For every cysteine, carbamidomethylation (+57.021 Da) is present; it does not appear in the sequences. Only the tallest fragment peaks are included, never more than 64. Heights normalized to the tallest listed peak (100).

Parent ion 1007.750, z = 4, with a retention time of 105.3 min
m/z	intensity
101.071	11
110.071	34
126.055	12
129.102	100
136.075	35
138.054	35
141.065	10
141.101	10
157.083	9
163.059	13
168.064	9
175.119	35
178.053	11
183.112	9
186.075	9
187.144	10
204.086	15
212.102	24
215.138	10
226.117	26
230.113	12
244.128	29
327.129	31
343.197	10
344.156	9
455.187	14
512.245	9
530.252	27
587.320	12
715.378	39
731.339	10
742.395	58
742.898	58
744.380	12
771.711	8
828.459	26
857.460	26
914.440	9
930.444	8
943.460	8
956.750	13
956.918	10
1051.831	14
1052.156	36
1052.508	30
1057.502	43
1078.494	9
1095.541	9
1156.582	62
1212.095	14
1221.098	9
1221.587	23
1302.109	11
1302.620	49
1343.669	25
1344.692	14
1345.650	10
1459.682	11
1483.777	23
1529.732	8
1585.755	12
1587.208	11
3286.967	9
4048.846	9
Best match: ASDKQTLLPNDQLYQ[+0.9840]PLKDREDDQYSHLQGNQLR [55%]; ASDKQTLLPNDQLYQPLKDREDDQ[+0.9840]YSHLQGNQLR [15%]; ASDKQTLLPNDQLYQPLKDREDDQYSHLQGNQLR selected as M+1 [10%]
Protein's organism: Homo sapiens; Measured neutral mass: 4026.971 Da
Matched peaks, assuming the first:
101.071  Imm-Q
110.071  Imm-H
136.075  Imm-Y
141.065  b2-H2O
175.119  y1
327.129  int(PND)
343.197  int(QTL)
455.187  int(PNDQ)
512.245  b5-H2O
530.252  b5
587.320  y5
715.378  y6
744.380  b7
828.459  y7
857.460  b8
1095.541  y27^3
1156.582  y19^2
1212.095  y20-H2O^2
1221.098  y20^2
1302.620  y21^2
1343.669  y11

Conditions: In terms of species, the sample is from Homo sapiens. Conditions of this sample: material: peripheral blood mononuclear cells; treatment: inflammatory stimulation; extract: cytoplasmic protein fraction; method: Q Exactive, shotgun LC-MS/MS. Protein cleavage by trypsin. These are HCD spectra.